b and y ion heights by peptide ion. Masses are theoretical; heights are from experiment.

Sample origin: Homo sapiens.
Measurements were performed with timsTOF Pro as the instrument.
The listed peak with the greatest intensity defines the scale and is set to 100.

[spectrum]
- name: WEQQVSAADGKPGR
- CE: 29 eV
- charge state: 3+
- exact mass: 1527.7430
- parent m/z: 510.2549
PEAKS
386.209, int 100.00 [y8++];
514.310, int 89.55 [y5];
543.289, int 66.94 [y11++];
607.318, int 52.20 [y12++];
629.337, int 84.33 [y6];
700.374, int 39.14 [y7];
858.443, int 45.21 [y9]

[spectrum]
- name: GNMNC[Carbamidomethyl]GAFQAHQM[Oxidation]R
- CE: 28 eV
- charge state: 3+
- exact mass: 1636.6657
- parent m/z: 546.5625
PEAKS
303.112, int 56.84 [b3];
450.213, int 44.53 [y3];
467.222, int 69.19 [y7++];
502.740, int 44.53 [y8++];
531.251, int 64.40 [y9++];
577.186, int 53.42 [b5];
587.272, int 94.53 [y4];
611.266, int 55.47 [y10++];
658.309, int 82.18 [y5];
668.288, int 67.14 [y11++];
786.368, int 32.89 [y6];
852.313, int 100.00 [b8];
933.436, int 25.34 [y7];
980.371, int 40.41 [b9];
1061.495, int 49.32 [y9]

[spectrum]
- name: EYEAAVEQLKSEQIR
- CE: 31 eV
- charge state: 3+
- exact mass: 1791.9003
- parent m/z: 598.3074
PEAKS
288.203, int 73.24 [y2];
422.156, int 94.19 [b3];
501.291, int 60.45 [y8++];
632.336, int 83.74 [y5];
650.865, int 100.00 [y11++];
686.383, int 98.83 [y12++];
760.431, int 84.86 [y6];
832.436, int 80.22 [y14++];
1130.616, int 65.14 [y9]

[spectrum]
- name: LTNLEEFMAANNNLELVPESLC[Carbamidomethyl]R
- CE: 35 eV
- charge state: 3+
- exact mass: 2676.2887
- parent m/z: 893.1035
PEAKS
215.139, int 17.53 [b2];
329.182, int 30.52 [b3];
335.150, int 11.55 [y2];
381.184, int 48.88 [y6++];
430.718, int 20.62 [y7++];
442.266, int 24.33 [b4];
487.260, int 31.13 [y8++];
535.266, int 12.37 [y4];
551.782, int 19.18 [y9++];
571.309, int 10.72 [b5];
700.351, int 20.00 [b6];
761.361, int 100.00 [y6];
814.907, int 15.88 [y14++];
847.420, int 11.76 [b7];
850.425, int 8.87 [y15++];
860.429, int 20.83 [y7];
915.945, int 11.96 [y16++];
973.514, int 12.57 [y8];
978.460, int 14.64 [b8];
989.480, int 16.91 [y17++];
1049.497, int 8.04 [b9];
1102.556, int 27.83 [y9];
1118.522, int 14.43 [y19++];
1120.534, int 10.10 [b10];
1234.577, int 4.74 [b11];
1462.663, int 5.77 [b13]

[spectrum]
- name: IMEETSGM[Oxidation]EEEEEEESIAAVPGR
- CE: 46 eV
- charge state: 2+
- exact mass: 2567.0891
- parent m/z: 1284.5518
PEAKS
245.132, int 57.13 [b2];
329.193, int 99.12 [y3];
374.174, int 84.81 [b3];
428.262, int 100.00 [y4];
499.299, int 77.69 [y5];
570.336, int 57.13 [y6];
683.420, int 64.31 [y7];
691.297, int 49.10 [b6];
748.318, int 70.56 [b7];
770.452, int 52.69 [y8];
895.354, int 55.37 [b8];
899.495, int 54.44 [y9];
1153.439, int 39.28 [b10];
1157.580, int 93.75 [y11];
1286.622, int 62.50 [y12]

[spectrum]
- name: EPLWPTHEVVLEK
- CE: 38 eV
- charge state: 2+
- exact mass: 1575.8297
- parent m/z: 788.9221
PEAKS
340.187, int 22.52 [b3];
389.239, int 60.45 [y3];
488.308, int 30.22 [y4];
526.266, int 100.00 [b4];
587.376, int 34.62 [y5];
716.419, int 39.55 [y6];
954.525, int 32.42 [y8];
1051.578, int 13.18 [y9];
1089.536, int 25.83 [b9];
1188.605, int 10.44 [b10];
1237.658, int 35.16 [y10]

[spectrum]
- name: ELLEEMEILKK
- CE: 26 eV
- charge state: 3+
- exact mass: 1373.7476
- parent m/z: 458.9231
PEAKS
275.208, int 71.88 [y2];
388.292, int 46.66 [y3];
485.261, int 59.28 [b4];
501.376, int 66.65 [y4];
566.818, int 100.00 [y9++];
630.419, int 29.64 [y5];
761.459, int 48.14 [y6];
890.502, int 37.04 [y7]

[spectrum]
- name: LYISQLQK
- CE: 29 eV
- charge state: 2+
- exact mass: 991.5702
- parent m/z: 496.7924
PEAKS
275.171, int 38.99 [y2];
277.155, int 87.40 [b2];
388.255, int 87.40 [y3];
390.239, int 100.00 [b3];
477.271, int 30.81 [b4];
516.314, int 86.82 [y4];
603.346, int 60.99 [y5];
716.430, int 77.34 [y6];
879.493, int 44.65 [y7]

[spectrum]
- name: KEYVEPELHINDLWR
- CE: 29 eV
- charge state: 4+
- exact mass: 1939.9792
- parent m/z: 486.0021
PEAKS
361.198, int 71.53 [y2];
421.208, int 55.62 [b3];
474.282, int 76.81 [y3];
477.251, int 41.06 [y7++];
520.277, int 43.70 [b4];
533.793, int 61.57 [y8++];
589.309, int 97.36 [y4];
598.315, int 79.49 [y9++];
646.841, int 66.21 [y10++];
649.319, int 40.41 [b5];
703.352, int 26.49 [y5];
816.436, int 61.57 [y6];
953.495, int 100.00 [y7];
988.499, int 30.47 [b8];
1066.579, int 39.75 [y8]

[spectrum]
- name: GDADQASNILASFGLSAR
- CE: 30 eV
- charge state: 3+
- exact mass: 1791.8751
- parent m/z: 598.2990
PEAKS
244.093, int 17.63 [b3];
246.156, int 16.66 [y2];
333.188, int 41.67 [y3];
359.120, int 44.56 [b4];
446.272, int 69.53 [y4];
461.261, int 35.25 [y9++];
487.178, int 17.31 [b5];
503.294, int 97.41 [y5];
558.215, int 23.72 [b6];
645.247, int 13.15 [b7];
650.362, int 50.34 [y6];
737.394, int 100.00 [y7];
759.290, int 21.79 [b8];
808.431, int 38.79 [y8];
872.374, int 51.61 [b9];
921.515, int 18.59 [y9];
1056.496, int 16.66 [b11];
1306.711, int 20.84 [y13]

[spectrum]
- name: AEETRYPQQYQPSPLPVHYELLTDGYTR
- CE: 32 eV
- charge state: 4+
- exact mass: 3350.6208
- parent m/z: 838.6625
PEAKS
496.251, int 24.54 [y4];
552.259, int 57.42 [b9++];
587.278, int 25.93 [b5];
633.791, int 44.90 [b10++];
697.820, int 30.57 [b11++];
712.326, int 28.71 [y6];
750.342, int 18.52 [b6];
838.936, int 67.58 [y14++];
847.394, int 31.03 [b7];
930.978, int 25.46 [y16++];
975.453, int 31.93 [b8];
979.505, int 100.00 [y17++];
1061.521, int 27.78 [b18++];
1103.512, int 33.79 [b9];
1125.066, int 33.33 [y19++];
1394.634, int 23.14 [b11]

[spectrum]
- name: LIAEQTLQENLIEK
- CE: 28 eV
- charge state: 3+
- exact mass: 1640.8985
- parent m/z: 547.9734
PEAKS
276.155, int 16.44 [y2];
427.255, int 54.59 [b4];
502.324, int 21.06 [y4];
555.314, int 34.20 [b5];
616.366, int 56.59 [y5];
656.361, int 45.39 [b6];
745.409, int 100.00 [y6];
769.445, int 36.18 [b7];
873.468, int 51.32 [y7];
986.552, int 39.48 [y8];
1087.599, int 14.48 [y9]

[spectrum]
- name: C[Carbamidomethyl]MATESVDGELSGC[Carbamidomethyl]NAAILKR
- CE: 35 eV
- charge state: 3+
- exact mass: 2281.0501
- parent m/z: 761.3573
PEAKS
292.078, int 48.56 [b2];
363.116, int 78.03 [b3];
416.298, int 52.00 [y3];
464.163, int 54.93 [b4];
473.269, int 45.65 [y8++];
501.779, int 61.28 [y9++];
529.382, int 35.25 [y4];
545.295, int 44.51 [y10++];
593.206, int 34.69 [b5];
600.419, int 30.05 [y5];
601.837, int 50.29 [y11++];
671.456, int 32.96 [y6];
680.238, int 35.84 [b6];
694.869, int 54.93 [y13++];
752.383, int 54.35 [y14++];
785.499, int 22.55 [y7];
801.917, int 56.05 [y15++];
845.433, int 39.31 [y16++];
909.954, int 30.05 [y17++];
960.478, int 34.69 [y18++];
995.997, int 100.00 [y19++];
1002.551, int 36.43 [y9];
1080.397, int 23.12 [b10];
1089.583, int 21.39 [y10];
1202.667, int 13.87 [y11];
1503.758, int 30.05 [y14]

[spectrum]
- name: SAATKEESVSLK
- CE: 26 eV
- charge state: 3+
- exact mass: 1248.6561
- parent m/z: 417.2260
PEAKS
331.161, int 82.13 [b4];
347.229, int 59.33 [y3];
359.174, int 56.10 [b7++];
446.297, int 41.46 [y4];
460.258, int 78.03 [y8++];
533.329, int 41.46 [y5];
546.301, int 100.00 [y10++];
552.283, int 56.10 [b11++];
662.372, int 74.80 [y6];
717.341, int 45.53 [b7];
791.415, int 60.16 [y7];
903.442, int 52.83 [b9]